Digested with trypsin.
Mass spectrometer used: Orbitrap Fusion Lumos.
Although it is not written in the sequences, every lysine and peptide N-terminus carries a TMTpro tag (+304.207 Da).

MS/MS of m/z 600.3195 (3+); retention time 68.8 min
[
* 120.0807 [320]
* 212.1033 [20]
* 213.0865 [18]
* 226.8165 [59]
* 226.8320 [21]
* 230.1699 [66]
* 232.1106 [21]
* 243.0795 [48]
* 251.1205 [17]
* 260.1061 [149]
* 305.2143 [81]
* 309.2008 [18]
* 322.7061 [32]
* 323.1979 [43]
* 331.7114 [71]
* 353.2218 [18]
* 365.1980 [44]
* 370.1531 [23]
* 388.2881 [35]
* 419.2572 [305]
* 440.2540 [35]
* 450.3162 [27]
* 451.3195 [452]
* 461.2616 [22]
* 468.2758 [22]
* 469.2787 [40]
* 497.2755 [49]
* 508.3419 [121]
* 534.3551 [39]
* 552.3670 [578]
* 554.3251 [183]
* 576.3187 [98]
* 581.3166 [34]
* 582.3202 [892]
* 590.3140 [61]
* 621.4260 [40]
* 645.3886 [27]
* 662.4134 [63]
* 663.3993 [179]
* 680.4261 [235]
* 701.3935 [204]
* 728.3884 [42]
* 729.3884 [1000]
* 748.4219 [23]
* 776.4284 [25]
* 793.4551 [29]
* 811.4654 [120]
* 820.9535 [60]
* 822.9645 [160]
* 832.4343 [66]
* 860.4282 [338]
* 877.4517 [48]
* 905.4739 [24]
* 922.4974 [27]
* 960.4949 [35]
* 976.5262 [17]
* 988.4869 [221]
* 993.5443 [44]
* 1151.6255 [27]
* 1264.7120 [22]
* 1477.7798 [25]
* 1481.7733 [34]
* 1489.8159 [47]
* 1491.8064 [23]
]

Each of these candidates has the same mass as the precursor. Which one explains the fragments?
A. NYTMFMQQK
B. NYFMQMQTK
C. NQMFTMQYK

B, NYFMQMQTK.

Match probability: 0.99
Ions assigned:
729.3884 b3
582.3202 b2
552.3670 y2
451.3195 y1
860.4282 b4
120.0807 imm. F
419.2572 b1
680.4261 y3
988.4869 b5
701.3935 a3
554.3251 a2
663.3993 y3-NH3
260.1061 int MQ
811.4654 y4
305.2143 intact tag
331.7114 y3-H2O²⁺
832.4343 a4
662.4134 y3-H2O
534.3551 y2-H2O
960.4949 a5
793.4551 y4-H2O
922.4974 y5-NH3
461.2616 y5-H2O²⁺
232.1106 int MQ-CO